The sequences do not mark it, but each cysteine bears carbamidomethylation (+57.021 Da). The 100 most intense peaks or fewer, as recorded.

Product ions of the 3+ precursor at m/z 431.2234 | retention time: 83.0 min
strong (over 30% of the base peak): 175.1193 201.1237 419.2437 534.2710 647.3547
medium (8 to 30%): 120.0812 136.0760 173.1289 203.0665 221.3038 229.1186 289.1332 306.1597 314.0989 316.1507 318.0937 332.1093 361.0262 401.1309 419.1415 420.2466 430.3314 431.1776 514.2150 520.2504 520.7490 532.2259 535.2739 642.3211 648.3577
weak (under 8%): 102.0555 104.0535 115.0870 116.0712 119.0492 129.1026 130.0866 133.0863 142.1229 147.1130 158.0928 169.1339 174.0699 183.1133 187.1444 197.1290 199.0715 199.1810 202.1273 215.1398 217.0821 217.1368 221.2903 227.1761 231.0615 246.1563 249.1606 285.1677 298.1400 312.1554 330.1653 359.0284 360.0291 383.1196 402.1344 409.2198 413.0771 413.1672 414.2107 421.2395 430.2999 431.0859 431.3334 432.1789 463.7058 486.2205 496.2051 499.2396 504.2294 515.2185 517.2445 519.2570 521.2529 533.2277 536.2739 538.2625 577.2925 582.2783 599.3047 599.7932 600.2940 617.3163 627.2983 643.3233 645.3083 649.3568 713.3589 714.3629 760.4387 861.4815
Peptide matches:
- LSDDTLLDIMR: 99%
Chemical formula: C54H94N14O20S | Calculated monoisotopic mass: 1290.6490 Da | Explained intensity: 66% | Cleavages seen: 9 of 10 | Protein match: Hexokinase HKDC1 (HKDC1, Q2TB90) | Organism: Homo sapiens
Marked peaks:
ion	m/z
y1	175.1193
y2	306.1597
y3	419.2437
y4	534.2710
y5	647.3547
y6	760.4387
y7	861.4815
b2	201.1237
b3	316.1507
b5	532.2259
b6	645.3083
y1-NH3	158.0928
y2-NH3	289.1332
y4-NH3	517.2445
b2-H2O	183.1133
b3-H2O	298.1400
b4-H2O	413.1672
b5-H2O	514.2150
b6-H2O	627.2983
a2	173.1289
a5	504.2294
a6	617.3163
int. TL-CO	187.1444
int. TL-H2O	197.1290
int. DT-H2O	199.0715
int. LL-CO	199.1810
int. SD	203.0665
int. TL	215.1398
int. DT	217.0821
int. LL	227.1761
int. LD	229.1186
int. DD	231.0615
int. DTL-H2O	312.1554
int. DDT-H2O	314.0989
int. SDD	318.0937
int. DTL	330.1653
int. DDT	332.1093
int. SDDT	419.1415
immonium M	104.0535
b2 isotope	202.1273
y3 isotope	420.2466
b5-H2O isotope	515.2185
b5 isotope	533.2277
y4 isotope	535.2739
y4 2nd isotope	536.2739
y5 isotope	648.3577
y5 2nd isotope	649.3568

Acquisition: Sample origin: Homo sapiens. Experimental condition: material: kidney tissue; method: LC-MS/MS, Q Exactive HF. The digesting enzyme was trypsin. The experiment used HCD for fragmentation.